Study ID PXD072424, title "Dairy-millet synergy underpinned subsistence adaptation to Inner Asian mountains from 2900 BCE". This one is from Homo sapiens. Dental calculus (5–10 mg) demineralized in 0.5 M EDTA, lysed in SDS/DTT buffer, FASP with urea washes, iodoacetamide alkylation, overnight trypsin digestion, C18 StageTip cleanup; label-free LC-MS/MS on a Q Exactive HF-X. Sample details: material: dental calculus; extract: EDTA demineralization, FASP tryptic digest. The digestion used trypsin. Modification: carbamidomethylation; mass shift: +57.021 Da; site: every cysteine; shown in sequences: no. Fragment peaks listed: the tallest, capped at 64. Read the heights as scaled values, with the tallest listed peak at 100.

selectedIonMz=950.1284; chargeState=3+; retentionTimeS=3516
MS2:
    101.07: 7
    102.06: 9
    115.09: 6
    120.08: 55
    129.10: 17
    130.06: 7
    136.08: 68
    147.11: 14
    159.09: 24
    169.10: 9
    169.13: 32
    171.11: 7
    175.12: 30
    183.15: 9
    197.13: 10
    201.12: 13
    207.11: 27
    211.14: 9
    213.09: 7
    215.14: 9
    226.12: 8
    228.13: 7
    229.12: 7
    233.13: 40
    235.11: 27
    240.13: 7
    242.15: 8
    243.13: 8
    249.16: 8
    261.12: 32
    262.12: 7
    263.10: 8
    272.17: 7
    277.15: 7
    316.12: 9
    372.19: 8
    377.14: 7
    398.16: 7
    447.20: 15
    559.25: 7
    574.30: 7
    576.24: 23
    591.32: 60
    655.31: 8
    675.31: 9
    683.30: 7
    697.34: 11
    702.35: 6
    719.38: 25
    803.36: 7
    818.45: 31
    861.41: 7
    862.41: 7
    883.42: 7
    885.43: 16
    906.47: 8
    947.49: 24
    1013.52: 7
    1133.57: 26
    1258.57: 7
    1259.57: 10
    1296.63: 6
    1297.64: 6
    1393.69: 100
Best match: AYYN[+0.9840]GISLFNNPVPYWEVQPATFR picked at isotope +1
Posterior probability: 50%
Competing matches: AYYN[+0.9840]GISLFN[+0.9840]NPVPYWEVQPATFR - 20%; AYYN[+0.9840]GISLFNN[+0.9840]PVPYWEVQPATFR - 20%
Fragment annotation (first sequence):
ion	m/z
y1+	175.12
y5+	591.32
y6+	719.38
y7+	818.45
y8+	947.49
y9+	1133.57
y10+	1296.63
y11+	1393.69
y11++	697.34
b2+	235.11
b6+	683.30
b8+	883.42
b11+	1258.57
y5-NH3+	574.30
y6-NH3+	702.35
a2+	207.11
a6+	655.31
int PA	169.10
int PV-CO	169.13
int GI	171.11
int PV	197.13
int IS	201.12
int QP	226.12
int VQ	228.13
int EV	229.12
int PY-CO	233.13
int PY	261.12
int PYW	447.20
int PYWE	576.24
int PYWEV	675.31
immonium Q	101.07
immonium E	102.06
immonium F	120.08
immonium Y	136.08
immonium W	159.09
b11+ M+1	1259.57
y10+ M+1	1297.64